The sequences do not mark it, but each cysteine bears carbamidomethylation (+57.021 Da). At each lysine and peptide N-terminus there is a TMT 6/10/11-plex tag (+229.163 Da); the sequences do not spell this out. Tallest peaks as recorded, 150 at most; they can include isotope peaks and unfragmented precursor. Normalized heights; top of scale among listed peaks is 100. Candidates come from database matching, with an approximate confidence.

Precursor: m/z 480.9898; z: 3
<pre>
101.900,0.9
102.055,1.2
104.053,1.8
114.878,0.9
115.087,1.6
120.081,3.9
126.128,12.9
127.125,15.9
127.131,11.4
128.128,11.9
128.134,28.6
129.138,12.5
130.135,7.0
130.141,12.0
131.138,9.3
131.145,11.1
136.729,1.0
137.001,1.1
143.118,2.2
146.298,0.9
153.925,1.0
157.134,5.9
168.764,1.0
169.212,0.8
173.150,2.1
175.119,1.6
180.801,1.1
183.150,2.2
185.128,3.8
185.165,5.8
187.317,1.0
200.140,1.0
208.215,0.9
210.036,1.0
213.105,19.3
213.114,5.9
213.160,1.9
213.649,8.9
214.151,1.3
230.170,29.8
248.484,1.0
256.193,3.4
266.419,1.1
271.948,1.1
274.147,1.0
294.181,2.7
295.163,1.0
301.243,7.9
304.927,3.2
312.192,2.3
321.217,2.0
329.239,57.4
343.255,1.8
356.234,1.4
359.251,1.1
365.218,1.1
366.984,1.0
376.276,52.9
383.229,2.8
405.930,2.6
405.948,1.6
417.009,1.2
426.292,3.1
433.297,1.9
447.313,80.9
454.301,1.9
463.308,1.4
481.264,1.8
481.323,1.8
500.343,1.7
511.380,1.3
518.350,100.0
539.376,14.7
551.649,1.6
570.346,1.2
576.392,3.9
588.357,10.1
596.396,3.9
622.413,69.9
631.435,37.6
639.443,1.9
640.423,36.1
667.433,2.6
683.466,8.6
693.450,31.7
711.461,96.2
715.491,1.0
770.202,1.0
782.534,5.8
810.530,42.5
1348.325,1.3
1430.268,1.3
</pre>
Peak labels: 376.276 is y1 | 447.313 is y2 | 518.350 is y3 | 631.435 is y4 | 329.239 is b1 | 426.292 is b2 | 539.376 is b3 | 640.423 is b4 | 711.461 is b5 | 810.530 is b6 | 359.251 is y1-NH3 | 500.343 is y3-H2O | 622.413 is b4-H2O | 693.450 is b5-H2O | 301.243 is a1 | 511.380 is a3 | 683.466 is a5 | 782.534 is a6 | 157.134 is IA-CO internal | 185.128 is IA internal | 185.165 is VI-CO internal | 213.160 is VI internal | 294.181 is PIT-H2O internal | 312.192 is PIT internal | 383.229 is PITA internal | 230.170 is cleaved tag | 126.128 is reporter | 127.125 is reporter | 127.131 is reporter | 128.128 is reporter | 128.134 is reporter | 129.138 is reporter | 130.135 is reporter | 130.141 is reporter | 131.138 is reporter | 131.145 is reporter
Likeliest peptide: VPITAVIAAK
Confidence: very high
Modifications: only the fixed ones | Calculated mass: 1439.9481 Da | Error: -0.4 ppm | Bond coverage: 9 of 9 | Source protein: Tripeptidyl-peptidase 2 (TPP2, P29144) | Taxon: Homo sapiens | Observed mass: 1439.948 Da | Order not shown by the fragments: none

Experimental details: Species: Homo sapiens. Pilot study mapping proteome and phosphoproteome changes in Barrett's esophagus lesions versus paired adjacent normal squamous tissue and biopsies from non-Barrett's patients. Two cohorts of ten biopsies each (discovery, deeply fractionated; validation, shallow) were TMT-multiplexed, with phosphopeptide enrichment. The enzyme used for digestion was trypsin. For these measurements the instrument was Q Exactive HF-X. Charge deconvolution was applied to those fragments whose charge was readable.